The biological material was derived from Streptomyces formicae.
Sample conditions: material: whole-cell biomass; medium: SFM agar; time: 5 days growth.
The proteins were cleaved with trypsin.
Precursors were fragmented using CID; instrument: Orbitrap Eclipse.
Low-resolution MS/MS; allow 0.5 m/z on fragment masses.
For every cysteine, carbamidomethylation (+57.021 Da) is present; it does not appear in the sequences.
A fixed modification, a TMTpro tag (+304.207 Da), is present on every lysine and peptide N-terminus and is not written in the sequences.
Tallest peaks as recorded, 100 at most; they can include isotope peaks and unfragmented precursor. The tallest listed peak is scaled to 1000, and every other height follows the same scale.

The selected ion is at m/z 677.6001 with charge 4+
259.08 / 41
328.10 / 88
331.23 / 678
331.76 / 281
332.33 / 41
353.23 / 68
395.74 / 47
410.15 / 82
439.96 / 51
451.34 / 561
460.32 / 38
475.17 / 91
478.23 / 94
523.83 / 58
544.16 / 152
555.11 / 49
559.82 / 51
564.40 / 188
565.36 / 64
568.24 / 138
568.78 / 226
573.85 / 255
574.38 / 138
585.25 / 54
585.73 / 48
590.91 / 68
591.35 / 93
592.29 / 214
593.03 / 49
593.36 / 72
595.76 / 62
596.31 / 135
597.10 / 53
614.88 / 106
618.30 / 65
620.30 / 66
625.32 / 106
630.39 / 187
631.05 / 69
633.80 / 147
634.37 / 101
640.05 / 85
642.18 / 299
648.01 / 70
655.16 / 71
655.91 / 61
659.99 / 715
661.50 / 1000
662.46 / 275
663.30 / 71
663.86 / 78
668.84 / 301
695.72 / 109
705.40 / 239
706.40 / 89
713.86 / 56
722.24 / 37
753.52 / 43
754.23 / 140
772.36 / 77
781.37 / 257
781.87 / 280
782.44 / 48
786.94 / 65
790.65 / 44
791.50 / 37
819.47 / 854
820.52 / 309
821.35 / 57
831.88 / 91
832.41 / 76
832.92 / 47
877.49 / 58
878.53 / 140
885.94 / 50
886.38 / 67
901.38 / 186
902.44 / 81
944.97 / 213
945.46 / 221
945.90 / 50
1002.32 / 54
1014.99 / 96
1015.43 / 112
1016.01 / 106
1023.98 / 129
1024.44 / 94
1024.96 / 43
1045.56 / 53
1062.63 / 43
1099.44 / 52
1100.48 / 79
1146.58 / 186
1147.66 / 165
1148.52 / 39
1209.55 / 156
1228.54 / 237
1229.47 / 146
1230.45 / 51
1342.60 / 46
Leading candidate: SEALNPETPEAESEEEPIK
Certainty: high
Modifications: only the fixed ones | Theoretical neutral mass: 2706.3733 Da | Explained intensity: 44% | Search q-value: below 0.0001 | Protein match: Xaa-Pro aminopeptidase (KY5_3975, A0A291QC02) | Species: Streptomyces formicae | Precursor neutral mass: 2706.371 Da | Order not shown by the fragments: S1-A3, P6-E7, P9-E10, A11-E12, S13-E14
Explained peaks: 451.34 is y1 | 564.40 is y2 | 661.50 is y3 | 331.23 is y3++ | 395.74 is y4++ | 460.32 is y5++ | 668.84 is y9++ | 781.87 is y11++ | 831.88 is y12++ | 945.46 is y14++ | 592.29 is b3 | 705.40 is b4 | 819.47 is b5 | 1045.56 is b7 | 1146.58 is b8 | 786.94 is b12++ | 1023.98 is b16++ | 885.94 is b14-H2O++ | 1014.99 is b16-H2O++ | 565.36 is y2 M+1 | 662.46 is y3 M+1 | 706.40 is b4 M+1 | 820.52 is b5 M+1 | 1147.66 is b8 M+1